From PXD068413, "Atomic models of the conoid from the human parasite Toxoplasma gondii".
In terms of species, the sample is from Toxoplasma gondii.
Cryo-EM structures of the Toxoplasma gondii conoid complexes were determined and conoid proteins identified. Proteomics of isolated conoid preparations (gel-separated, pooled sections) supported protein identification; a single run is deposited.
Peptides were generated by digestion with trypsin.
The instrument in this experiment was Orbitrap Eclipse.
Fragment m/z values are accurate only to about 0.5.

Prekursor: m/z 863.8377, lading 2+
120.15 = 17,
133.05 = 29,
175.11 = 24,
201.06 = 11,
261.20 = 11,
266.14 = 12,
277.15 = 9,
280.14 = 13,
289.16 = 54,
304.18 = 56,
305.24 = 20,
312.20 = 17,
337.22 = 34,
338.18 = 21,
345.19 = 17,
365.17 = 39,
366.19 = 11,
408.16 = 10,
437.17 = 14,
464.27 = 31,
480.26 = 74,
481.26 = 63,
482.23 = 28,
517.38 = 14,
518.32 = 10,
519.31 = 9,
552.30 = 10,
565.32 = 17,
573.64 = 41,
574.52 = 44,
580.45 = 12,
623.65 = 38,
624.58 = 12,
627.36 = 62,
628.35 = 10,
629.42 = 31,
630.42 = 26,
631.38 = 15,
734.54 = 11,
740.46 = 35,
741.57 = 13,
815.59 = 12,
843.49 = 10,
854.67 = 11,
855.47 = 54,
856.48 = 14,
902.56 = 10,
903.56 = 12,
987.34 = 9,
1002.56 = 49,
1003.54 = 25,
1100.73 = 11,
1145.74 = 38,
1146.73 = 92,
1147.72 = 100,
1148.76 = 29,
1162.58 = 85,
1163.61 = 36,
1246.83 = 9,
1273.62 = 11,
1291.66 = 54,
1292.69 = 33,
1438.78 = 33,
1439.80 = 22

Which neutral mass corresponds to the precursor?
1725.661 Da, calculated as (m/z − 1.00728) × 2.

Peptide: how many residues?
13 residues in total.

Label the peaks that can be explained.
120.15,immonium F
175.11,y1
261.20,a3
289.16,b3
304.18,y2
464.27,y3
565.32,b5
627.36,y4
628.35,y4 iso1
740.46,y5
741.57,y5 iso1
855.47,y6
856.48,y6 iso1
987.34,b8
1002.56,y7
1003.54,y7 iso1
1162.58,y8
1163.61,y8 iso1
1273.62,y9-H2O
1291.66,y9
1292.69,y9 iso1
1438.78,y10
1439.80,y10 iso1

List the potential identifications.
1. AGC[Carbamidomethyl]FEC[Carbamidomethyl]FDIYC[Carbamidomethyl]ER - secure, 99%

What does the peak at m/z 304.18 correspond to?
m/z 304.18 = y2; the last 2 residues (ER), charge 1+.